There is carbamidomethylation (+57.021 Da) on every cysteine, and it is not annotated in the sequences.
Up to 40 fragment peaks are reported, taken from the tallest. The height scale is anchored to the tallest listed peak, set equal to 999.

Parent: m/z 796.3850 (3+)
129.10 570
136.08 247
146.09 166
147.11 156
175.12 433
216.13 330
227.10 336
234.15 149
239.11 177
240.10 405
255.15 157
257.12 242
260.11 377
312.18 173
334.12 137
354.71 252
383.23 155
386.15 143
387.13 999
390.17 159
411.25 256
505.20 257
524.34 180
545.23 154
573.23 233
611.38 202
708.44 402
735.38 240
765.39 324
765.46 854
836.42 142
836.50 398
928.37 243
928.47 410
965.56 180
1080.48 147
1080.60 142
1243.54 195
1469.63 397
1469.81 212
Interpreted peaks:
y1	175.12
y2	312.18
y3	411.25
y6++	354.71
y7++	383.23
b2	257.12
b2-H2O	239.11
b2-NH3	240.10
b3-H2O	386.15
b3-NH3	387.13
imm. Y	136.08
Top hit: QQM(ox)WISKPEYDEAGPSIVHR
Match confidence: 90%
Theoretical neutral mass: 2386.1376 Da; Error: -1.8 ppm; Share of listed intensity explained: 31%; Bonds covered: 6 of 19; From protein: Actin, gamma-enteric smooth muscle (ACTG2, P63267); Protein's organism: Homo sapiens; Residues the ladder does not order: M3-A13, P15-I17

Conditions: Source species: Homo sapiens. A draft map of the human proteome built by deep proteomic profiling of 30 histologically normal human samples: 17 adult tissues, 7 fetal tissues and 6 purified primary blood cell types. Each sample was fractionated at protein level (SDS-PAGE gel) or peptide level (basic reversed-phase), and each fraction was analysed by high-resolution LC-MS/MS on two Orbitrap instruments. Precursor fragmentation: HCD.